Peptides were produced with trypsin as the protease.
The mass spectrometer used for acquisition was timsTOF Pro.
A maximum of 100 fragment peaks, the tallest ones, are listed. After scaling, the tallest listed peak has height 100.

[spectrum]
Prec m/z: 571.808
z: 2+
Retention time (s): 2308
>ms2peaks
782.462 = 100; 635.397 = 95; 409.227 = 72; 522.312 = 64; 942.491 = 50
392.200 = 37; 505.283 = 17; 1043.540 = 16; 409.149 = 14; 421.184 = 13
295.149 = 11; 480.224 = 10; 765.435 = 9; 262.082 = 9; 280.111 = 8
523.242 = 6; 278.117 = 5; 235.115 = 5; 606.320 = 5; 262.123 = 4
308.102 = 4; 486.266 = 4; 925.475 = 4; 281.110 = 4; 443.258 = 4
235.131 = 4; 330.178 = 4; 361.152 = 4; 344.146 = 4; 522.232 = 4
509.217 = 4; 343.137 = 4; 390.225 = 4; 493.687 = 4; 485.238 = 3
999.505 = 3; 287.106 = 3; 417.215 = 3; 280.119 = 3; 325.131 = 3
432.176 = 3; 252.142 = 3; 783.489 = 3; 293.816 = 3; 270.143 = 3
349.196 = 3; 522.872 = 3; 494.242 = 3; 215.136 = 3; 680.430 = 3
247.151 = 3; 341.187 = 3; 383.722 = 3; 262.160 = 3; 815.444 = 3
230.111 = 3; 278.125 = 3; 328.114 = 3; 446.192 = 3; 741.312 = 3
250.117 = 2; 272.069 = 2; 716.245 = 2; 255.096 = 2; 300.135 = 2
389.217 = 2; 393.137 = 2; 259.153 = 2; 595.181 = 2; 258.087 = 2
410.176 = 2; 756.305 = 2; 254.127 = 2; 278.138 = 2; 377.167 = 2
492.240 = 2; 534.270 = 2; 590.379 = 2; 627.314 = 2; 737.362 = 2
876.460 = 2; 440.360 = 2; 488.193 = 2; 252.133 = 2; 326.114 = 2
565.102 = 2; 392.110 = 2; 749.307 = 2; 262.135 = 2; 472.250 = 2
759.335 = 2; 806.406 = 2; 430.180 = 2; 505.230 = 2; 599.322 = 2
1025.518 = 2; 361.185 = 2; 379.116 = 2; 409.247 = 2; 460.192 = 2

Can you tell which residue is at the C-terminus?
Residue: arginine (R).

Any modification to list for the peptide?
Yes. The peptide carries the following: carbamidomethylation on C3.

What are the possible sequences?
  VTC(+57.02)FILPHR [almost certain]

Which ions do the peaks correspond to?
internal PH = 235.12, internal TC(+57.02) = 262.08, internal C(+57.02)F-CO = 280.11, y2-NH3 = 295.15, internal C(+57.02)F = 308.10, b3-H2O = 343.14, b3 = 361.15, y3-NH3 = 392.20, internal TC(+57.02)F = 409.15, y3 = 409.23, y4-NH3 = 505.28, internal TC(+57.02)FI = 522.23, y4 = 522.31, internal C(+57.02)FIL = 534.27, y5 = 635.40, y6-NH3 = 765.44, y6 = 782.46, y7 = 942.49, y8 = 1043.54

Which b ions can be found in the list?
b3.

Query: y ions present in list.
y3, y4, y5, y6, y7 and y8.

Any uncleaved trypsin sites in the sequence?
The peptide contains none.